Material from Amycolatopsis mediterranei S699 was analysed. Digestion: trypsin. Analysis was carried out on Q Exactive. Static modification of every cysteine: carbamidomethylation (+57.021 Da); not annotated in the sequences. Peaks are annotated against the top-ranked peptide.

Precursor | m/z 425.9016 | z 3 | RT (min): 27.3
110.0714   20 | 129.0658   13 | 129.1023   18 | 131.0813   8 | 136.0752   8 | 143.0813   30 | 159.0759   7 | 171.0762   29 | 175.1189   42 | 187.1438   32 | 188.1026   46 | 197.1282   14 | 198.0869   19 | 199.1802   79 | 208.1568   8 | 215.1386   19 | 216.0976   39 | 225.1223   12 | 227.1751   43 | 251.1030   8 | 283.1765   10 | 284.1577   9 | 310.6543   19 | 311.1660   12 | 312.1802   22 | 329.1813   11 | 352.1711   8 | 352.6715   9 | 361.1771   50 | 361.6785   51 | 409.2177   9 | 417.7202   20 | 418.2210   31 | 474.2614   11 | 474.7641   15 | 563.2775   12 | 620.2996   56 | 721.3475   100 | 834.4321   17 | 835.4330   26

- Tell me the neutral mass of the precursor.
  With 1.00728 as the proton mass, (m/z − 1.00728) × 3 = 1274.683 Da.

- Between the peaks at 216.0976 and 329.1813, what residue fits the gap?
  The peaks are 113.0837 apart, matching leucine or isoleucine (L/I) with residue mass 113.0841.

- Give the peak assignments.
  175.12 (y1), 312.18 (y2), 225.12 (y3++), 563.28 (y5), 620.30 (y6), 310.65 (y6++), 721.35 (y7), 361.18 (y7++), 834.43 (y8), 417.72 (y8++), 474.26 (y9++), 216.10 (b2), 329.18 (b3), 352.17 (y7-H2O++), 198.09 (b2-H2O), 188.10 (a2), 131.08 (internal-TG-CO), 159.08 (internal-TG), 187.14 (internal-TL-CO), 197.13 (internal-TL-H2O), 199.18 (internal-LL-CO), 215.14 (internal-TL), 227.18 (internal-LL), 110.07 (H immonium)

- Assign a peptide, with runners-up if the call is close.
  NTLLITGGGHHR
Estimated confidence: confident, 99%
Next best: none

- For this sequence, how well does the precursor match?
  Compared with the calculated m/z (425.9021), the error amounts to -1.1 ppm.